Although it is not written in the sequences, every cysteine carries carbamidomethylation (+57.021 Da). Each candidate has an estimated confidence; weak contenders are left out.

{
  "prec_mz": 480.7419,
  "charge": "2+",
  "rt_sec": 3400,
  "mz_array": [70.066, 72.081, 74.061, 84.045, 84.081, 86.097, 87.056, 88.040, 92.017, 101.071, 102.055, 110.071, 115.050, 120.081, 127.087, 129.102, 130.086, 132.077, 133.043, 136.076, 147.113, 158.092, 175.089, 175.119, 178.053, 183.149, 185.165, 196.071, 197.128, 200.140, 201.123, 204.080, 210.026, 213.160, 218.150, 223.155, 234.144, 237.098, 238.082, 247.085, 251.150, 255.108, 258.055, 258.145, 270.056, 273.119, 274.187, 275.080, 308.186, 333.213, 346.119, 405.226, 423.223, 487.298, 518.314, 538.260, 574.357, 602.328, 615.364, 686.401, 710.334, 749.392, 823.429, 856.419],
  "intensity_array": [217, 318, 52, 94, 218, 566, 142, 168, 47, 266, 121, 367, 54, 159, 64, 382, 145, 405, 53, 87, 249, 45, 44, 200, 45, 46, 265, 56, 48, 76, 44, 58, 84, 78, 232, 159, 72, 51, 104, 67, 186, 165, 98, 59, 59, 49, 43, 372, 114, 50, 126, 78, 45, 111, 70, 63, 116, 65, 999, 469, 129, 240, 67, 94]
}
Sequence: NCAPIMVR, probability 99%
Theoretical neutral mass: 959.4681 Da
Bonds covered: 6 of 7
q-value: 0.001
Species: Arabidopsis thaliana
Measured neutral mass: 959.469 Da
Residues whose order the peaks leave open: N1-C2
Peaks accounted for: 175.119 (y1), 274.187 (y2), 405.226 (y3), 518.314 (y4), 615.364 (y5), 308.186 (y5^2), 686.401 (y6), 275.080 (b2), 346.119 (b3), 158.092 (y1-NH3), 258.055 (b2-NH3), 87.056 (a1), 247.085 (a2), 70.066 (Imm-P), 72.081 (Imm-V), 86.097 (Imm-L/I), 133.043 (Imm-C(cam))

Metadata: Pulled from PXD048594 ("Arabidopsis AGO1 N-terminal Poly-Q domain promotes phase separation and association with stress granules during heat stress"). Species of origin: Arabidopsis thaliana. The digesting enzyme was trypsin. Acquisition instrument: Q Exactive Plus.